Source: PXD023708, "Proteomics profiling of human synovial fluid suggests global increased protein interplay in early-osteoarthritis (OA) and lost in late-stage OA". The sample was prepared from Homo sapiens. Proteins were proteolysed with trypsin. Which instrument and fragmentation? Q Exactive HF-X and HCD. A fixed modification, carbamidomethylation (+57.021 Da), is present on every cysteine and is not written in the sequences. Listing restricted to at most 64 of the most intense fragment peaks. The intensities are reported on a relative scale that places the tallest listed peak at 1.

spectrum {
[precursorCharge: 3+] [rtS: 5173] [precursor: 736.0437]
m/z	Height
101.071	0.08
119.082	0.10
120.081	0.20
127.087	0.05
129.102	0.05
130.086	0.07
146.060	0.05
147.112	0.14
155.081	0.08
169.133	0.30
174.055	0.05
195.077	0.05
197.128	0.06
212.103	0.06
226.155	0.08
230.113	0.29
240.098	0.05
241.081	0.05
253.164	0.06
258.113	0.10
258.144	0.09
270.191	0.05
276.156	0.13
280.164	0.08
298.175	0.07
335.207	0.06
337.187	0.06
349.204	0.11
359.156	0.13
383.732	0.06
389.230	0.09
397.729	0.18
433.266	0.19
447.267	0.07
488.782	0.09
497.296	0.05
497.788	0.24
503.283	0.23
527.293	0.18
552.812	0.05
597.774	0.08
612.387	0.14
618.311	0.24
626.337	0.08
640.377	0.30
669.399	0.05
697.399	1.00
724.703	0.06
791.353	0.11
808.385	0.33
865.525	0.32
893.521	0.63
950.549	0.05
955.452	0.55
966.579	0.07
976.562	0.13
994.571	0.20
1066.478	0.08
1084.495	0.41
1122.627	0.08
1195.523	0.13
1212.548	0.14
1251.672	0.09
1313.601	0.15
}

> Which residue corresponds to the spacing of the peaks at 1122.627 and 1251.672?
The spacing comes out at 129.045. That corresponds to glutamate (E), residue mass 129.043.

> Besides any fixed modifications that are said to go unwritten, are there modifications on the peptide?
Reportable modification: yes; oxidation to kynurenine on W13.

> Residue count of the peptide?
Number of residues: 18.

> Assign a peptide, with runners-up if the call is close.
LREQLGPVTQEFW[Trp->Kynurenin]DNLEK
Estimated confidence: 90%
Next best: none in contention

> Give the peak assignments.
101.071 -> immonium Q; 120.081 -> immonium F; 127.087 -> b2-NH3^2; 129.102 -> y1-H2O; 130.086 -> y1-NH3; 147.112 -> y1; 155.081 -> int GP; 169.133 -> int PV-CO; 197.128 -> int PV; 212.103 -> int TQ-H2O; 230.113 -> int TQ; 253.164 -> b2-NH3; 258.144 -> y2-H2O; 270.191 -> b2; 276.156 -> y2; 280.164 -> int PVT-H2O; 298.175 -> int PVT; 349.204 -> b6^2; 359.156 -> int TQE; 397.729 -> b7^2; 447.267 -> b8^2; 488.782 -> b9-H2O^2; 497.788 -> b9^2; 503.283 -> y4; 527.293 -> b4; 552.812 -> b10-H2O^2; 597.774 -> y9-H2O^2; 612.387 -> a5; 618.311 -> y5; 626.337 -> b11^2; 640.377 -> b5; 697.399 -> b6; 791.353 -> y6-NH3; 808.385 -> y6; 865.525 -> a8; 893.521 -> b8; 955.452 -> y7; 966.579 -> a9; 976.562 -> b9-H2O; 994.571 -> b9; 1066.478 -> y8-H2O; 1084.495 -> y8; 1122.627 -> b10; 1195.523 -> y9-NH3; 1212.548 -> y9; 1251.672 -> b11; 1313.601 -> y10

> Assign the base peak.
m/z 697.399 is labelled b6, which refers to the first 6 residues (LREQLG), charge 1+.

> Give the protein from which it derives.
Apolipoprotein A-I (APOA1, P02647), residues 84 to 101.

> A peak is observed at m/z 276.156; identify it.
It is y2 at m/z 276.156: the last 2 residues (EK), charge 1+.

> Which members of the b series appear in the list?
b2, b4, b5, b6, b7, b8, b9, b10 and b11.